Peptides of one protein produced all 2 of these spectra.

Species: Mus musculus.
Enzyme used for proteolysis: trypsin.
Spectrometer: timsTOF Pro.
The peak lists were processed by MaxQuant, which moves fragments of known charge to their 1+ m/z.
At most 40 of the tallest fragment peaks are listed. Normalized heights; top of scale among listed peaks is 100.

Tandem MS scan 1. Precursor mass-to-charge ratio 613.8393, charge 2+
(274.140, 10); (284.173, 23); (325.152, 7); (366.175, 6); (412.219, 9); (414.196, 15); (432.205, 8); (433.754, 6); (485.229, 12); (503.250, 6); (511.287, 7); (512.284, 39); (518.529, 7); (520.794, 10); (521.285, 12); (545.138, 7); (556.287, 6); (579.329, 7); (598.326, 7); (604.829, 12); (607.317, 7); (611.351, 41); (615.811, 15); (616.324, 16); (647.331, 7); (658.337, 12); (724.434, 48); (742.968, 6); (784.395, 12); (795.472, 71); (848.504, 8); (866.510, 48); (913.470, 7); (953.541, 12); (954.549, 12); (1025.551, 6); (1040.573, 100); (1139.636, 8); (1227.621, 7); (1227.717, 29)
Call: SVSSAALVEVHK [very high]
Labelled peaks: 274.140 = b3, 284.173 = y2, 366.175 = internal EVH, 414.196 = b5-H2O, 432.205 = b5, 433.754 = y8^2, 485.229 = b6-H2O, 503.250 = b6, 512.284 = y4, 520.794 = y10^2, 598.326 = b7-H2O, 604.829 = p-H2O^2, 611.351 = y5, 616.324 = b7, 724.434 = y6, 795.472 = y7, 848.504 = y8-H2O, 866.510 = y8, 953.541 = y9, 954.549 = y9 isotope, 1040.573 = y10, 1139.636 = y11

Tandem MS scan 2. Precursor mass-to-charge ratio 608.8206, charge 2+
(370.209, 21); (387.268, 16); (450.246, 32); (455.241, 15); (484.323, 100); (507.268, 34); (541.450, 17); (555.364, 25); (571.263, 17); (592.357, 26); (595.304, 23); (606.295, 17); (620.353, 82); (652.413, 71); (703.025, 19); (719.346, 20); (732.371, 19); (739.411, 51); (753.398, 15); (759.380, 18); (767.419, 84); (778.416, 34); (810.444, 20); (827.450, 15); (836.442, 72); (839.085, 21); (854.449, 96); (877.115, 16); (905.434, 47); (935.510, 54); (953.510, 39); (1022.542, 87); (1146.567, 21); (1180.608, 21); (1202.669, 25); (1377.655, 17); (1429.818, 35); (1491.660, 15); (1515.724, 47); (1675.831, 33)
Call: VNVHGIFSVSSA [very high]
Labelled peaks: 450.246 = b4, 455.241 = internal HGIF, 507.268 = b5, 592.357 = a6, 620.353 = b6, 767.419 = b7, 836.442 = b8-H2O, 854.449 = b8, 935.510 = b9-H2O, 953.510 = b9, 1022.542 = b10-H2O

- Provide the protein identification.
  Heat shock 70 kDa protein 4 (Hspa4, Q61316).

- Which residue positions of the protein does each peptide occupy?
  VNVHGIFSVSSA (484-495), SVSSAALVEVHK (491-502).

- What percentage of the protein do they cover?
  The coverage comes to 19 of 841 residues, or 2%.